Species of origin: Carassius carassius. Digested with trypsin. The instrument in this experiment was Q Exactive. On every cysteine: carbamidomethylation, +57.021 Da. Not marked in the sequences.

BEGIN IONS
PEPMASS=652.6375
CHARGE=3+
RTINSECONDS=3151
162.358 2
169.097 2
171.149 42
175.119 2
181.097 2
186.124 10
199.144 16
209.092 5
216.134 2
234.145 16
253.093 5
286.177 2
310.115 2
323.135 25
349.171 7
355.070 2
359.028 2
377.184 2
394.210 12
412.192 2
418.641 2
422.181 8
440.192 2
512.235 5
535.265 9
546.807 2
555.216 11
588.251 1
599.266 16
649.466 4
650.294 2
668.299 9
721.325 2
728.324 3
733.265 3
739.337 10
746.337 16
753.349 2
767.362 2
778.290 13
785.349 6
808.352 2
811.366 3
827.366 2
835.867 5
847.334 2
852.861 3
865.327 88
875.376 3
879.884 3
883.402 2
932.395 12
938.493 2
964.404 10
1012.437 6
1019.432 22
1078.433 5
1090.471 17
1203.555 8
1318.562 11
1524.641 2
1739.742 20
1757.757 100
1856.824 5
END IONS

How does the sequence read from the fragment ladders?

A precursor at m/z 652.6375 with charge 3+ means a neutral mass of 1954.891 Da.

Start at 19.018 (water plus a proton) and follow the y series from the C-terminus:
y2 234.145: +215.127 = tentatively K + S, order unknown
y3 349.171: +115.026 = D
y4 512.235: +163.064 = Y
y5 599.266: +87.031 = S
y6 746.337: +147.071 = F
y7 875.376: +129.039 = E
y8 932.395: +57.019 = G
y9 1019.432: +87.037 = S
y10 1090.471: +71.039 = A
y11 1203.555: +113.084 = L/I
y ion 1757.757: +554.202 = a stretch of undetermined residues
y ion 1856.824: +99.067 = V
Taking the last y ion from MH+ leaves 99.07 = V

For the b series, read from the N-terminus and start from a proton (1.007):
b2 199.144: +198.137 = a mass that would fit V + V
b3 286.177: +87.033 = S
b ion 753.349: +467.172 = a stretch of undetermined residues

These steps get as far as VVS<467.172>LASGEFSYD<215.127>, leaving the gaps open. L stands for leucine or isoleucine, which have the same mass.

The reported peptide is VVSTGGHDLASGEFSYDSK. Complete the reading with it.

TGGHD weighs 467.176, for the gap of 467.172.
SK weighs 215.127, for the gap of 215.127.
Whole peptide: calculated 1954.891 Da, measured 1954.891.

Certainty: confident, 99%
Peak assignments:
171.149	a2
199.144	b2
216.134	y2-H2O
234.145	y2
253.093	int. HD
286.177	b3
310.115	int. GHD
349.171	y3
377.184	b8++
512.235	y4
599.266	y5
728.324	y13++
746.337	y6
753.349	b8
785.349	y15++
827.366	y16-NH3++
835.867	y16++
875.376	y7
932.395	y8
1019.432	y9
1090.471	y10
1203.555	y11
1739.742	y17-H2O
1757.757	y17
1856.824	y18